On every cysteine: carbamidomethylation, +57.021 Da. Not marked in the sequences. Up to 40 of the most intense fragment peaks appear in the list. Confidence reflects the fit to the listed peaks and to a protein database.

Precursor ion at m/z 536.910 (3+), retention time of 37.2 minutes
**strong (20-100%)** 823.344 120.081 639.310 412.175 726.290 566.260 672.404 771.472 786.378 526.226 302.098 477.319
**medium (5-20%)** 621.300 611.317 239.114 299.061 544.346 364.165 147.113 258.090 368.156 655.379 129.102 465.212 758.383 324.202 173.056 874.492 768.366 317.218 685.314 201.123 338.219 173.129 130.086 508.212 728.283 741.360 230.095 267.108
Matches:
- THETGLFPCTTCGK | 0.99
Mods: only the fixed ones
Chemical formula: C67H105N19O23S2
Share of listed intensity explained: 75%
Bond coverage: 10 of 13
Protein: Zinc finger protein 646 (ZNF646, O15015)
Fragment annotation: 147.11 y1; 364.17 y3; 465.21 y4; 566.26 y5; 726.29 y6; 823.34 y7; 412.18 y7^2+; 239.11 b2; 368.16 b3; 526.23 b5; 639.31 b6; 786.38 b7; 129.10 y1-18; 130.09 y1-17; 508.21 b5-18; 621.30 b6-18; 768.37 b7-18; 611.32 a6; 758.38 a7; 230.10 int(PC-28); 258.09 int(PC); 267.11 int(HE); 120.08 Imm-F

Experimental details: Sample: Homo sapiens. Recorded for this sample: strain: U2OS; treatment: untreated; time: 0 h; extract: His10-SUMO-2 conjugate purification (denaturing). The digestion used trypsin. Peptides were fragmented with HCD.